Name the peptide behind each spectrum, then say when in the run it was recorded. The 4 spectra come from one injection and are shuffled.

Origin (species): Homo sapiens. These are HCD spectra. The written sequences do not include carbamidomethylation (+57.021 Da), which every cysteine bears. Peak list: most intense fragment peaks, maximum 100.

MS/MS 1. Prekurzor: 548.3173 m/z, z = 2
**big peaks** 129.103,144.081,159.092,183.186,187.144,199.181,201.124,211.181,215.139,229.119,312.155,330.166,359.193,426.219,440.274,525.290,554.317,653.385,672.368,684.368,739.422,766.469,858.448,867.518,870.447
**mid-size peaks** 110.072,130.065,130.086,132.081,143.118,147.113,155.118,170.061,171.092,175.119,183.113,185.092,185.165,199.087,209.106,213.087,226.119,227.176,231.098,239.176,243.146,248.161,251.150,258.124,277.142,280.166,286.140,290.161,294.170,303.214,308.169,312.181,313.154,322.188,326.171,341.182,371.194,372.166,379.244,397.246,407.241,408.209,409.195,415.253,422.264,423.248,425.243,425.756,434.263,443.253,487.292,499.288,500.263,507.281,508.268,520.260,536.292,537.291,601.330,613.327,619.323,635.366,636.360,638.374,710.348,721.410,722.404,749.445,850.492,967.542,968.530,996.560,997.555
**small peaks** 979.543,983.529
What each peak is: 147.113 is y1 +K; 303.214 is y2 +R; 440.274 is y3 +H; 554.317 is y4 +N; 653.385 is y5 +V; 766.469 is y6 +L; 867.518 is y7 +T; 434.263 is y7++; 996.560 is y8 +E; 229.119 is b2 +VE; 330.166 is b3 +T; 443.253 is b4 +L; 129.103 is y1-H2O; 130.086 is y1-NH3; 422.264 is y3-H2O; 423.248 is y3-NH3; 537.291 is y4-NH3; 636.360 is y5-NH3; 749.445 is y6-NH3; 850.492 is y7-NH3; 312.155 is b3-H2O; 425.243 is b4-H2O; 201.124 is a2; 415.253 is a4; 187.144 is TL-CO internal; 213.087 is ET-H2O internal; 215.139 is TL internal; 231.098 is ET internal; 294.170 is HR internal; 408.209 is NHR internal; 507.281 is VNHR internal; 110.072 is H immonium; 997.555 is y8 13C
Candidate sequences: {"VETLVNHRK": 0.99}
RT: 26.3 min

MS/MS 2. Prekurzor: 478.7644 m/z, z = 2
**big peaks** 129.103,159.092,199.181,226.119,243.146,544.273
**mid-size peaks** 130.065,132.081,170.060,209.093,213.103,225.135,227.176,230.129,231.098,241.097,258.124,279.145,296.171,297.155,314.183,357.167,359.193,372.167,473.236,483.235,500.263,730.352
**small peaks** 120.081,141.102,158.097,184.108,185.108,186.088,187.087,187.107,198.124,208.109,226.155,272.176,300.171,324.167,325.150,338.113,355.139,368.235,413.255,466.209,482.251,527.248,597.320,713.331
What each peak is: 231.098 is y2 +PD; 359.193 is y3 +K; 473.236 is y4 +N; 544.273 is y5 +A; 730.352 is y6 +W; 227.176 is b2 +LL; 413.255 is b3 +W; 527.248 is y5-NH3; 713.331 is y6-NH3; 357.167 is y6-NH3++; 199.181 is a2; 186.088 is AN internal; 226.155 is KP internal; 230.129 is WA-CO internal; 243.146 is NK internal; 258.124 is WA internal; 272.176 is LW-CO internal; 300.171 is LW internal; 314.183 is ANK internal; 372.167 is WAN internal; 500.263 is WANK internal; 159.092 is W immonium
Candidate sequences: {"LLWANKPD": 0.98}
RT: 32.8 min

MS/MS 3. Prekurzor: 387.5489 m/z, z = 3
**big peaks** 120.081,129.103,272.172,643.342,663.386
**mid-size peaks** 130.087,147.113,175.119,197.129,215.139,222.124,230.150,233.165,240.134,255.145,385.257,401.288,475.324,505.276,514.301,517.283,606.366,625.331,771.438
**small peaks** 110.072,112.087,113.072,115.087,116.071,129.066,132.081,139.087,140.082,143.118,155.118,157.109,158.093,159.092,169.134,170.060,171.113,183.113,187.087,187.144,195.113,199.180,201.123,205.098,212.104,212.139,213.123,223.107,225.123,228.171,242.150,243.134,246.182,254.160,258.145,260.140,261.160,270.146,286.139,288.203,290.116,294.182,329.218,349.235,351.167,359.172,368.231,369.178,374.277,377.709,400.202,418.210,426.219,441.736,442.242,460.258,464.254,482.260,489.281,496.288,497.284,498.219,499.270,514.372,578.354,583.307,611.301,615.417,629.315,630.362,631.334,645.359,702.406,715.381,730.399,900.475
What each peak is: 175.119 is y1 +R; 272.172 is y2 +P; 385.257 is y3 +L; 514.301 is y4 +E; 643.342 is y5 +E; 771.438 is y6 +K; 900.475 is y7 +E; 261.160 is b2 +FL; 157.109 is y1-H2O; 158.093 is y1-NH3; 254.160 is y2-H2O; 255.145 is y2-NH3; 368.231 is y3-NH3; 496.288 is y4-H2O; 625.331 is y5-H2O; 377.709 is y6-NH3++; 441.736 is y7-H2O++; 233.165 is a2; 215.139 is LE-CO internal; 225.123 is LE-H2O internal; 230.150 is EK-CO internal; 240.134 is EK-H2O internal; 243.134 is LE internal; 258.145 is EK internal; 112.087 is R-NH3 immonium; 120.081 is F immonium
Candidate sequences: {"FLEKEELPR": 0.99}
RT: 28.7 min

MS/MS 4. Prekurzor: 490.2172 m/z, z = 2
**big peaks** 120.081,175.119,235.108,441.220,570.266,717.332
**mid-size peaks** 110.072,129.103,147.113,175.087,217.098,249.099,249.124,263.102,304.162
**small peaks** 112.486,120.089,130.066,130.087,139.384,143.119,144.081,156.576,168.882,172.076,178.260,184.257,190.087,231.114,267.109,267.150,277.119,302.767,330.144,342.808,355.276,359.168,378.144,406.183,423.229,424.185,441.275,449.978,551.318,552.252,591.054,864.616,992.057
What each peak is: 175.119 is y1 +R; 304.162 is y2 +E; 441.220 is y3 +H; 570.266 is y4 +E; 717.332 is y5 +F; 359.168 is y5++; 263.102 is b2 +DF; 552.252 is y4-H2O; 277.119 is y4-NH3++; 235.108 is a2; 249.099 is EH-H2O internal; 267.109 is EH internal; 424.185 is FFE internal; 110.072 is H immonium; 120.081 is F immonium
Candidate sequences: {"DFFEHER": 0.98}
RT: 35.4 min